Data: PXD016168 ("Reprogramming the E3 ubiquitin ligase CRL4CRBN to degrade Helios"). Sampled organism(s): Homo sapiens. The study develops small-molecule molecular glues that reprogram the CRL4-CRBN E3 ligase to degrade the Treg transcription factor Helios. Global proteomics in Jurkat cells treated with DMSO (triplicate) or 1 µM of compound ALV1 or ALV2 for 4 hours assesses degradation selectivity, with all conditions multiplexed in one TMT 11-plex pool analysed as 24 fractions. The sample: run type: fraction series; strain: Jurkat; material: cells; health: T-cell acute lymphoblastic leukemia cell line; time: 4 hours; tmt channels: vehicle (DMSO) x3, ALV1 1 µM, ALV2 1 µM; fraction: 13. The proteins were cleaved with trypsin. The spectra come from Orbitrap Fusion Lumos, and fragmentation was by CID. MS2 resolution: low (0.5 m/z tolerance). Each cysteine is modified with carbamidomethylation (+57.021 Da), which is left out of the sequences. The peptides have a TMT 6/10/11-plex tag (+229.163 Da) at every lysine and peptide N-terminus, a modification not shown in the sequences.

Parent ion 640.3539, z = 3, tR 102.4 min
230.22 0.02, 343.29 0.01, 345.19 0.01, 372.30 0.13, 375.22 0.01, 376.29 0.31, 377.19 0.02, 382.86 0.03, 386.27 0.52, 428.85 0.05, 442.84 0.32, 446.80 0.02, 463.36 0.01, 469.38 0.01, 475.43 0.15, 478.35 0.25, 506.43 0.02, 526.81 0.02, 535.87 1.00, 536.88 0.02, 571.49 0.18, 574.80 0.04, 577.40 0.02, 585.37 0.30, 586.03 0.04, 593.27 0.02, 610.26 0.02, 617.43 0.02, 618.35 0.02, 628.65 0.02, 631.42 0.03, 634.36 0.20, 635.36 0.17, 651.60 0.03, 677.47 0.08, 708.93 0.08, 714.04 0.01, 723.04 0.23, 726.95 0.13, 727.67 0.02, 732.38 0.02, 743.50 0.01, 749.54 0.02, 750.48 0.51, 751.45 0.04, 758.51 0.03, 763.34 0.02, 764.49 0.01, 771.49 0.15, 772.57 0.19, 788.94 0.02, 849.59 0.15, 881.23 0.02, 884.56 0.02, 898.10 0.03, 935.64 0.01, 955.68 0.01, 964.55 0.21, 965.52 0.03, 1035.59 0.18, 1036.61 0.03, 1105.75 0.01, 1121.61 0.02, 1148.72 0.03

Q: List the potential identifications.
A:
1) IYAGHLADVDCVK - 0.99

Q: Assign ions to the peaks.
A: 376.29: y1, 377.19: y1 iso1, 386.27: b5^2, 442.84: b6^2, 475.43: y2, 478.35: a2 or b7^2, 535.87: b8^2, 574.80: y8^2, 577.40: b3, 585.37: b9^2, 618.35: y3-17, 723.04: b11^2, 750.48: y4, 751.45: y4 iso1, 771.49: b5, 772.57: b12^2, 849.59: y5, 884.56: b6, 964.55: y6, 965.52: y6 iso1, 1035.59: y7, 1036.61: y7 iso1, 1148.72: y8

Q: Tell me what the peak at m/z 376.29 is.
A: At m/z 376.29 the ion is y1, which denotes the last residue (K), charge 1+.

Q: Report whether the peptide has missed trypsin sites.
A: It has none.

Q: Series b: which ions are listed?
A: b3, b5, b6, b8, b9, b11 and b12.